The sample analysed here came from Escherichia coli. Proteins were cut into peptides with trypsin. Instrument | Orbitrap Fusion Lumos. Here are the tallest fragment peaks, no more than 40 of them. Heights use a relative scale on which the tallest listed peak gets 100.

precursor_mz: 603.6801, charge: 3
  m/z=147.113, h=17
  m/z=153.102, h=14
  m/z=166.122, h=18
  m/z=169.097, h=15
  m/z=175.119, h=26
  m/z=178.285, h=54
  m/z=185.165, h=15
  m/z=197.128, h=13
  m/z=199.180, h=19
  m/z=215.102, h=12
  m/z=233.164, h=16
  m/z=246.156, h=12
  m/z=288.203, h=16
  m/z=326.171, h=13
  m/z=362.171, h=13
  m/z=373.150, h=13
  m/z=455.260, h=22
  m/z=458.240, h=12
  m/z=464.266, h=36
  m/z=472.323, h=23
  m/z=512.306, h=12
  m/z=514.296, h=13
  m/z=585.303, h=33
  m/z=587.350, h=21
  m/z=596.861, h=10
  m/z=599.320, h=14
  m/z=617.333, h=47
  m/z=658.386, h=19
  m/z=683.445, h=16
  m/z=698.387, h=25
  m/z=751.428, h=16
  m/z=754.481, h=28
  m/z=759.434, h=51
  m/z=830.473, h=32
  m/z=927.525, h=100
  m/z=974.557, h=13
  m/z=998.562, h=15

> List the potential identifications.
WADLVILAPATADLIAR
Conf.: 0.99

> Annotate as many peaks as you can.
175.119	y1
246.156	y2
472.323	y4
587.350	y5
658.386	y6
759.434	y7
830.473	y8
927.525	y9
464.266	y9^2
998.562	y10
373.150	b3
585.303	b5
698.387	b6
455.260	y9-H2O^2
169.097	internal-AP

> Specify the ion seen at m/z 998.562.
m/z 998.562 is y10: the last 10 residues (APATADLIAR), charge 1+.

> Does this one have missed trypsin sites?
There are none.